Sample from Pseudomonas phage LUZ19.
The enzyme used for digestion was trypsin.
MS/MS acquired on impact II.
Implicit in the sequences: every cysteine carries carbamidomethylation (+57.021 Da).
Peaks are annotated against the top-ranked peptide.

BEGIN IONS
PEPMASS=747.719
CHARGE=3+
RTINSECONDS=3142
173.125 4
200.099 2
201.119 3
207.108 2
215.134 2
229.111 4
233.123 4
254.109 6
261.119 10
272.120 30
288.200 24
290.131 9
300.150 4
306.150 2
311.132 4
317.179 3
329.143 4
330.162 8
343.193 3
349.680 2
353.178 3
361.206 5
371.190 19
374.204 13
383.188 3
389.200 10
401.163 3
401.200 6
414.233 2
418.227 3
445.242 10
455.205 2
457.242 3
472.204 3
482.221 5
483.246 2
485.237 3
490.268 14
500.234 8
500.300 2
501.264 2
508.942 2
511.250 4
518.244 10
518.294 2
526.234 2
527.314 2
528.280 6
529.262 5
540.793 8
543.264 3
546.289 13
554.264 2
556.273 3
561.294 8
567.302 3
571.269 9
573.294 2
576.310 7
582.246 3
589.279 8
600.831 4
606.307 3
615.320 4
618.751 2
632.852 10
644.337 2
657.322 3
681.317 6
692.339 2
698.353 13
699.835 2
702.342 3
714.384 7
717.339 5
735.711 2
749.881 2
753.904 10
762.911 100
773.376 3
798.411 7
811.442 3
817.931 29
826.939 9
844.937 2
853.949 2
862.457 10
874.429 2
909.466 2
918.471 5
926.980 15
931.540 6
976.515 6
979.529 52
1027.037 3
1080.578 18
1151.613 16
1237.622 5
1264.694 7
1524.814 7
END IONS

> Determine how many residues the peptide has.
It contains 21 residues.

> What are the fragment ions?
  288.20 y2
  561.29 y5
  698.35 y6
  349.68 y6^2
  811.44 y7
  979.53 y9
  490.27 y9^2
  1080.58 y10
  540.79 y10^2
  1151.61 y11
  576.31 y11^2
  1264.69 y12
  632.85 y12^2
  714.38 y13^2
  1524.81 y14
  762.91 y14^2
  826.94 y15^2
  862.46 y16^2
  926.98 y17^2
  976.52 y18^2
  1027.04 y19^2
  290.13 b3
  389.20 b4
  518.24 b5
  589.28 b6
  717.34 b7
  457.24 y4-NH3
  567.30 y11-H2O^2
  753.90 y14-H2O^2
  817.93 y15-H2O^2
  853.95 y16-NH3^2
  918.47 y17-NH3^2
  272.12 b3-H2O
  371.19 b4-H2O
  500.23 b5-H2O
  571.27 b6-H2O
  361.21 a4
  311.13 internal EAQ-H2O
  329.14 internal EAQ
  330.16 internal TVE
  374.20 internal PYL
  401.20 internal TVEA
  445.24 internal PYLA
  546.29 internal PYLAT

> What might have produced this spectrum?
STTVEAQPYLATPAIHSADLR (almost certain)

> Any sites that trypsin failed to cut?
No site was missed.

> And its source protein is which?
Tail fibre protein (gp39, A9J7C8), residues 103 to 123.